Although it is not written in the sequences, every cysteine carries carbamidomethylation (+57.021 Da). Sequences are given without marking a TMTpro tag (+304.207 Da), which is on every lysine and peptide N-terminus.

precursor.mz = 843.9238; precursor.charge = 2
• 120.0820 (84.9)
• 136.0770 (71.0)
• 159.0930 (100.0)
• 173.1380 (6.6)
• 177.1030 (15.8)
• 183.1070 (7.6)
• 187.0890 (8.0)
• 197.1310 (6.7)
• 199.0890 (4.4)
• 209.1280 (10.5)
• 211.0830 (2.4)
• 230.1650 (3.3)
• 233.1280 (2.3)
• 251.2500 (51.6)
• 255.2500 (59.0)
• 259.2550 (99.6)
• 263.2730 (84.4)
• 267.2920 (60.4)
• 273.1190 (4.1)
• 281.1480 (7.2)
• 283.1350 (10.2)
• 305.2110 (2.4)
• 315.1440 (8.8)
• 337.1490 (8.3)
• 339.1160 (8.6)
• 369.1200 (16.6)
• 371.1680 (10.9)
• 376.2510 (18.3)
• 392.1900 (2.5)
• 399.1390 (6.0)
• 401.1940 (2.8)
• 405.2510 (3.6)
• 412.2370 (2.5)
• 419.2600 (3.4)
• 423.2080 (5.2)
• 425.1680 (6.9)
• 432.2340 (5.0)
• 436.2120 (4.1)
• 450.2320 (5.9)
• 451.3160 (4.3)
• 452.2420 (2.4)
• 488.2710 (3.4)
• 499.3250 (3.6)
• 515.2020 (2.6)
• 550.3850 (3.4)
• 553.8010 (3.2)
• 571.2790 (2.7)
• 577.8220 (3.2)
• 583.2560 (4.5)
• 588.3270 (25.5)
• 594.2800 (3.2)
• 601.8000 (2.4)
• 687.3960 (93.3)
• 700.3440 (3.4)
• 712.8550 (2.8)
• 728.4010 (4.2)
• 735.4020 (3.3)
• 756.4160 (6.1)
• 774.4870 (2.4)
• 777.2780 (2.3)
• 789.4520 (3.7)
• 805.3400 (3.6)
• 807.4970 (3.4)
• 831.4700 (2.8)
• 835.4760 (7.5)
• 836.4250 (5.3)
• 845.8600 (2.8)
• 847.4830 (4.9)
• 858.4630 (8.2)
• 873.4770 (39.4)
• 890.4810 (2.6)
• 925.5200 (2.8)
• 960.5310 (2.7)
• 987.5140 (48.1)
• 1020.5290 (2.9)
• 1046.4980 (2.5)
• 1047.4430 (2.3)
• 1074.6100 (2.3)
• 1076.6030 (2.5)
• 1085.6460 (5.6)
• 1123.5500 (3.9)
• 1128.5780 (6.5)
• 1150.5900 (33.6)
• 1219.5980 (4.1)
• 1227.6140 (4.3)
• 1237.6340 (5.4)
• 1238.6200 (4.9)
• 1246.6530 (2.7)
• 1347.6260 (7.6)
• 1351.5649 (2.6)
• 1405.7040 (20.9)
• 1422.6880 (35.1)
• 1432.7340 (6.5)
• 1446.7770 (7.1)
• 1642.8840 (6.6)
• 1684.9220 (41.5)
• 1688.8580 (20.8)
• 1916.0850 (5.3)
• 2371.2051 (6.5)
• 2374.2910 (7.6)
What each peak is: {"imm(W)": 159.0930, "b4": 687.3960, "imm(F)": 120.0820, "imm(Y)": 136.0770, "b6": 987.5140, "b5": 873.4770, "b10": 1422.6880, "b7": 1150.5900, "b3": 588.3270, "b1": 376.2510, "y4": 450.2320, "b8": 1237.6340, "b8-H2O": 1219.5980, "internal SQG": 273.1190, "whole tag": 305.2110}
Assignment: APDVWNYSQGFV (prob. 0.99)
Modified residues: only the fixed ones
Chemical formula: C73[13C]7H112N16[15N]2O22
Bonds covered: 8 of 11
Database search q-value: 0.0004
Cleavage: one end was not made by the enzyme

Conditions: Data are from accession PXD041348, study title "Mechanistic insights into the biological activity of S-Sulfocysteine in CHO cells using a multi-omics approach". The specimen is from Cricetulus griseus. Experimental condition: run type: fraction series; strain: CHO-K1 GS; material: cells; extract: tryptic peptides, high pH reversed-phase fraction; fraction: fraction 3. Digested with trypsin. The instrument used was timsTOF Pro.